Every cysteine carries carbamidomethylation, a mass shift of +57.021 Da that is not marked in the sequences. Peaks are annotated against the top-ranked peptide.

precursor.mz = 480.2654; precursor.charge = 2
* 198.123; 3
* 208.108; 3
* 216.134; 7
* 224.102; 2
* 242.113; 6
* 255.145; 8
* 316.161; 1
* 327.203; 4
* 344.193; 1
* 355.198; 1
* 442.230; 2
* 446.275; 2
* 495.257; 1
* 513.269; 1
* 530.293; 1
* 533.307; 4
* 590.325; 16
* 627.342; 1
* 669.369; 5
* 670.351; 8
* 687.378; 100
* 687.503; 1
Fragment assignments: 446.275 (y4) | 533.307 (y5) | 590.325 (y6) | 687.378 (y7) | 344.193 (y7++) | 627.342 (b7) | 316.161 (y3-NH3) | 669.369 (y7-H2O) | 670.351 (y7-NH3) | 255.145 (b3-H2O) | 198.123 (internal SK-H2O) | 216.134 (internal SK) | 224.102 (internal PGS-H2O) | 242.113 (internal PGS) | 355.198 (internal PGSL) | 442.230 (internal PGSLS) | 513.269 (internal PGSLSA)
Peptide call: GSKPGSLSAR 99%
Mods: none
Elemental formula: C39H70N14O14
Calculated monoisotopic mass: 958.5196 Da
Precursor mass error: -3.5 ppm
Bond coverage: 5 of 9
Measured neutral mass: 958.516 Da

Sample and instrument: This one is from Leishmania mexicana MHOM/GT/2001/U1103. Experimental condition: strain: MHOM/GT/2001/U1103 Cas9 T7; material: flagellar skeletons (axonemes) of promastigotes; genotype: parental (Cas9 T7); extract: detergent- and salt-insoluble flagellar skeleton fraction. Proteins were digested with trypsin. Instrument: Q Exactive, HCD.